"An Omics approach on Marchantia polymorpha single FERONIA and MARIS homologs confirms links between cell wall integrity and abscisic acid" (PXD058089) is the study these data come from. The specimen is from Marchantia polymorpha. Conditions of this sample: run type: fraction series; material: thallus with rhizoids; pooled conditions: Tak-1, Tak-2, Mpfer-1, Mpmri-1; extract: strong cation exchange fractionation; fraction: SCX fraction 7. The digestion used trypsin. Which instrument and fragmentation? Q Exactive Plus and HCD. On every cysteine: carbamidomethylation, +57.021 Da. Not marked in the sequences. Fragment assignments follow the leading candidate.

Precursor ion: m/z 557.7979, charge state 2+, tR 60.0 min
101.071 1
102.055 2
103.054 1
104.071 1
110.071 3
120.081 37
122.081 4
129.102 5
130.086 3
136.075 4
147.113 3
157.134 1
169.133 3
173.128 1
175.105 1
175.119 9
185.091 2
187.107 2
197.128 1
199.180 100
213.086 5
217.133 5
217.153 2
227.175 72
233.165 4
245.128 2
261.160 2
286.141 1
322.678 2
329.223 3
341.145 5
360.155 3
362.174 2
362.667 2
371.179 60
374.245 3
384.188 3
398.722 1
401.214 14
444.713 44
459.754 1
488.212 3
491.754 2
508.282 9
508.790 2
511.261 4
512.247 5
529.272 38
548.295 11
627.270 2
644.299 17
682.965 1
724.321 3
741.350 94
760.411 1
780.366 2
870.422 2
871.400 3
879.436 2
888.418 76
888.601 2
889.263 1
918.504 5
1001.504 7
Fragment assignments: 175.119 (y_1 +R) | 401.214 (y_3 +PE) | 529.272 (y_4 +Q) | 644.299 (y_5 +D) | 741.350 (y_6 +P) | 371.179 (y_6²⁺) | 888.418 (y_7 +F) | 444.713 (y_7²⁺) | 1001.504 (y_8 +I) | 227.175 (b_2 +II) | 374.245 (b_3 +F) | 384.188 (y_3-NH3) | 511.261 (y_4-H2O) | 512.247 (y_4-NH3) | 627.270 (y_5-NH3) | 724.321 (y_6-NH3) | 362.174 (y_6-H2O²⁺) | 362.667 (y_6-NH3²⁺) | 871.400 (y_7-NH3) | 199.180 (a_2) | 185.091 (internal-PD-CO) | 213.086 (internal-PD) | 217.133 (internal-FP-CO) | 233.165 (internal-IF-CO) | 245.128 (internal-FP) | 261.160 (internal-IF) | 341.145 (internal-PDQ) | 360.155 (internal-FPD) | 488.212 (internal-FPDQ) | 101.071 (imm(Q)) | 102.055 (imm(E)) | 120.081 (imm(F))
Best candidate: IIFPDQPER (99%)
Formula: C51H79N13O15
Cleavages seen: 7 of 8
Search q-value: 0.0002
Protein's organism: Marchantia polymorpha
Measured neutral mass: 1113.581 Da
Stretches of unproven order: P7-E8